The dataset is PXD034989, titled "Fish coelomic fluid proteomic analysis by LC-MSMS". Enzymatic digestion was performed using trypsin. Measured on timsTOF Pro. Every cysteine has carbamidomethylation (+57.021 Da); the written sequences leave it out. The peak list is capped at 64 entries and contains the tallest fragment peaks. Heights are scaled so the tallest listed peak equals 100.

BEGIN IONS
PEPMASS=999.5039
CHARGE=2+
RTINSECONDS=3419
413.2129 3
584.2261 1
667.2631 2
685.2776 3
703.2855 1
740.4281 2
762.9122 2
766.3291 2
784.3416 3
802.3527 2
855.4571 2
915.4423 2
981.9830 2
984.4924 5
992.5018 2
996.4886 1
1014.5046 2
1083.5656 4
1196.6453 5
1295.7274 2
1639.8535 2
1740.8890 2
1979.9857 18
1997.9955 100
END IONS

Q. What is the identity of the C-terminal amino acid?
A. K, that is, lysine.

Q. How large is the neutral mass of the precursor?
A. Computed: 1996.993 Da. Method: (m/z − 1.00728) × 2.

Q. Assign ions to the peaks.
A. 413.2129 = y3, 584.2261 = b5-H2O, 685.2776 = b6-H2O, 703.2855 = b6, 740.4281 = y6, 762.9122 = y13^2, 784.3416 = b7-H2O, 802.3527 = b7, 855.4571 = y7, 915.4423 = b8, 984.4924 = y8, 996.4886 = b9-H2O, 1014.5046 = b9, 1083.5656 = y9, 1196.6453 = y10, 1295.7274 = y11, 1639.8535 = y14, 1740.8890 = y15, 1997.9955 = parent

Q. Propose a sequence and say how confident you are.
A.
  EQTDQTVLVEDTIIHEK (prob. 0.99)

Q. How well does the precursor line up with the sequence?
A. Theoretical m/z 999.5049; mass error -1.0 ppm.

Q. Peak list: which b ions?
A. b6, b7, b8 and b9.